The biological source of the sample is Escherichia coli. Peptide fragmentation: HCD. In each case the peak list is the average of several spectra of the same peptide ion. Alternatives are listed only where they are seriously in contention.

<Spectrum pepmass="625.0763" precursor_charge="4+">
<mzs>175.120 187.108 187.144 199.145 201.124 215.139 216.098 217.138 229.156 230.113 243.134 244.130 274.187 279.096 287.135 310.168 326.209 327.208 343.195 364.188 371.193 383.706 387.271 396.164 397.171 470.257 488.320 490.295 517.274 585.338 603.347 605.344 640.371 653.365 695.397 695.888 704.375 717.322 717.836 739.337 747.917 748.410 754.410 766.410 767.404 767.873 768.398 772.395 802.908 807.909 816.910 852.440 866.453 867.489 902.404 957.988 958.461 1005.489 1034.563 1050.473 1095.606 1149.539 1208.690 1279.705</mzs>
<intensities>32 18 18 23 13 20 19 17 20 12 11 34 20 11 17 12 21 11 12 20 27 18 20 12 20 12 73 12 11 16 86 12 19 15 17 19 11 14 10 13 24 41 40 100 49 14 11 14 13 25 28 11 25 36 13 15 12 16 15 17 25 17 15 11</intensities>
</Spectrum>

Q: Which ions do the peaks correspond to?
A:
* 766.410 = y6+
* 603.347 = y5+
* 488.320 = y4+
* 767.404 = y6+ iso1
* 748.410 = y6-H2O+
* 175.120 = y1+
* 816.910 = b16++
* 371.193 = b4+
* 866.453 = b17++
* 807.909 = b16-H2O++
* 199.145 = b2+
* 215.139 = int TI
* 274.187 = y2+
* 387.271 = y3+
* 640.371 = b7+
* 187.144 = int TI-CO
* 383.706 = y6++
* 585.338 = y5-H2O+
* 1005.489 = b19++
* 957.988 = y17++
* 772.395 = b15-H2O++
* 343.195 = a4+
* 470.257 = b5+
* 279.096 = int YD
* 768.398 = y6+ iso2

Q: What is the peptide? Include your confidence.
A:
1. VVGDVIGKYHPHGDSAVYDTIVR	0.99

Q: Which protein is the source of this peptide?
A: DNA gyrase subunit A (gyrA, P0AES4), residues 69 to 91.

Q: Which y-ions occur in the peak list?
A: y1, y2, y3, y4, y5, y6 and y17.

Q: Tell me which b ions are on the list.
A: b2, b4, b5, b7, b16, b17 and b19.

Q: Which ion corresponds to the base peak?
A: The m/z 766.410 peak is y6+, meaning the last 6 residues (YDTIVR), charge 1+.